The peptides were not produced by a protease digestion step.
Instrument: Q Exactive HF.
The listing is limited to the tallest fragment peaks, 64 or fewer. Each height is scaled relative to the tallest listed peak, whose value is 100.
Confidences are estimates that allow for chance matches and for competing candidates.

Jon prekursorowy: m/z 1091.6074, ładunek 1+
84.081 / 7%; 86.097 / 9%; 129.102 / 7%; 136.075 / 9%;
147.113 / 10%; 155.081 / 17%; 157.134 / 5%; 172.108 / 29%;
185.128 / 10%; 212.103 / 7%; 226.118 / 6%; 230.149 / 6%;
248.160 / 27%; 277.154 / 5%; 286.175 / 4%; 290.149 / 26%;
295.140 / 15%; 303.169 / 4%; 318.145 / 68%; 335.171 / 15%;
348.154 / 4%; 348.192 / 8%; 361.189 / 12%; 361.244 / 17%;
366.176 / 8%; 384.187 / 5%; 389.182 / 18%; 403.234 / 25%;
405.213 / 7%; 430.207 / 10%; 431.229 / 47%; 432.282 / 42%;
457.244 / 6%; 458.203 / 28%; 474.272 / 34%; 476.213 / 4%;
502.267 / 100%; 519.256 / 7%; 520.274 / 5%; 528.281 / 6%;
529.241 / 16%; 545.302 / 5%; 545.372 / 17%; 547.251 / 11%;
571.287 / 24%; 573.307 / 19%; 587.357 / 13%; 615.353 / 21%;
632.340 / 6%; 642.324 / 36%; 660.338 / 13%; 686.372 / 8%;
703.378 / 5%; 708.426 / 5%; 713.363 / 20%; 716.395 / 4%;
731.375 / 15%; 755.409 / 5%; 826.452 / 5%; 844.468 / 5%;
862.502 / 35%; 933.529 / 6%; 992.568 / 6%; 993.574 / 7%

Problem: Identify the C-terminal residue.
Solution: It is lysine (K).

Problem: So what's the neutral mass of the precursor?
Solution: 1090.600 Da, from (m/z − 1.00728) × 1.

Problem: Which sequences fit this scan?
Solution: ASAPGYLAITK (99%)

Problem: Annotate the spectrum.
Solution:
84.08: imm K-NH3
86.10: imm L/I
129.10: y1-H2O+
136.08: imm Y
147.11: y1+
226.12: int(APG)
230.15: y2-H2O+
248.16: y2+
286.18: int(AIT)
318.15: int(PGY)
348.19: int(YLA)
361.24: y3+
366.18: b5-H2O+
384.19: b5+
389.18: int(APGY)
405.21: int(GYLA)
431.23: int(PGYL)
432.28: y4+
502.27: int(PGYLA)
519.26: a6+
529.24: b6-H2O+
545.37: y5+
547.25: b6+
615.35: int(PGYLAI)
632.34: a7+
642.32: b7-H2O+
660.34: b7+
703.38: a8+
708.43: y6+
713.36: b8-H2O+
731.38: b8+
826.45: b9-H2O+
862.50: y8+
933.53: y9+